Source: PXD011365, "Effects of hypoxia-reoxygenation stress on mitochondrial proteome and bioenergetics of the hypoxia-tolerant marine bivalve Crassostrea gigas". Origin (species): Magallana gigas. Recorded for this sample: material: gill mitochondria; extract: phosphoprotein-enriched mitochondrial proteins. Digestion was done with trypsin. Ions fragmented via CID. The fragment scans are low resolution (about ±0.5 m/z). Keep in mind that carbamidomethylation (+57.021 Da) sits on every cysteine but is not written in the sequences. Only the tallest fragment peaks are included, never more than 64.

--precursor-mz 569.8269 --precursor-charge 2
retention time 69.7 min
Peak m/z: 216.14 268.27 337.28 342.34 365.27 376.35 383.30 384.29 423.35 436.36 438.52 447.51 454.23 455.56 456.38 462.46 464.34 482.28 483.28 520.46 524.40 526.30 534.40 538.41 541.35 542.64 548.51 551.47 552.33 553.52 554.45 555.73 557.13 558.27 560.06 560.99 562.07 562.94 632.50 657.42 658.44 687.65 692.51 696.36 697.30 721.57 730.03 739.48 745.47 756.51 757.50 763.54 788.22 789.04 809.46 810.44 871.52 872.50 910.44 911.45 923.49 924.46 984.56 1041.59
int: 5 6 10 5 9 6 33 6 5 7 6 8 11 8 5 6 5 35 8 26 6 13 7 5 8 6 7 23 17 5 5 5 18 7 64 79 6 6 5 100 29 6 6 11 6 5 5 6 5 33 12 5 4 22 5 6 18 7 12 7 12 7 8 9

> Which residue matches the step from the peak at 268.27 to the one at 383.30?
The difference is 115.03, which corresponds to aspartate (D), residue mass 115.03.

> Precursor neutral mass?
1137.639 Da, obtained as 2 × (m/z − 1.00728).

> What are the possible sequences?
PGLDVPLATQK, probability 0.99

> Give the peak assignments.
268.27 [b3], 365.27 [b4-H2O], 376.35 [y3], 383.30 [b4], 384.29 [b4 iso1], 436.36 [y8^2], 464.34 [b5-H2O], 482.28 [b5], 483.28 [b5 iso1], 560.99 [parent-H2O^2], 657.42 [y6], 658.44 [y6 iso1], 692.51 [b7], 739.48 [y7-NH3], 745.47 [b8-H2O], 756.51 [y7], 757.50 [y7 iso1], 763.54 [b8], 871.52 [y8], 872.50 [y8 iso1], 984.56 [y9], 1041.59 [y10]

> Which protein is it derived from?
Uncharacterized protein C20orf26 (CGI_10010637, K1QYA6), residues 1084 to 1094 (shared; other genes: 4).

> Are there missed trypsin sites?
Missed sites: 0.